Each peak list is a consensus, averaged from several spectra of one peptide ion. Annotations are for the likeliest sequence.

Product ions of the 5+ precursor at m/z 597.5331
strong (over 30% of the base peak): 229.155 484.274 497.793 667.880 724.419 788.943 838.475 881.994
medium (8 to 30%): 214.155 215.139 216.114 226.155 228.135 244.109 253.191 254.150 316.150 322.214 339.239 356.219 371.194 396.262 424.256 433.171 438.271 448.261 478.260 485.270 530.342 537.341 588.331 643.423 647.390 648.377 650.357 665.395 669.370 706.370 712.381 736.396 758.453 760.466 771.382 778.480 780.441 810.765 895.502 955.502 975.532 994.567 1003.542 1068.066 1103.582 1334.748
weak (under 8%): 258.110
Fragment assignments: 216.114 -> int(GW-CO) | 226.155 -> int(PK) | 228.135 -> b3 | 244.109 -> int(GW) | 254.150 -> int(GPV) | 258.110 -> int(AEG) | 316.150 -> int(SVE) | 322.214 -> y5++ | 339.239 -> int(LPK) | 371.194 -> int(IAEG) | 396.262 -> a5 | 424.256 -> b5 | 438.271 -> int(PVLQ) | 448.261 -> y7++ | 497.793 -> y8++ | 530.342 -> y4 | 537.341 -> b6 | 588.331 -> y15+++ | 643.423 -> y5 | 647.390 -> b7-H2O | 648.377 -> b7-NH3 | 650.357 -> y16+++ | 665.395 -> b7 | 667.880 -> y11++ | 669.370 -> y17+++ | 712.381 -> y18+++ | 724.419 -> y12++ | 758.453 -> y6 | 760.466 -> b8-H2O | 778.480 -> b8 | 780.441 -> y13-NH3++ | 788.943 -> y13++ | 838.475 -> y14++ | 881.994 -> y15++ | 895.502 -> y7 | 994.567 -> y8 | 1003.542 -> y17++ | 1068.066 -> y18++ | 1103.582 -> y19++ | 1334.748 -> y11
Best candidate: GLGPVLQIAEGWSVELPKDVHDILNKR - firm
Modified residues: none; Elemental formula: C135H219N37O39; Protein: L-fucose isomerase (fucI, P69922); Organism: Escherichia coli

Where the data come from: Organism of origin: Escherichia coli. Note that fragmentation was by HCD.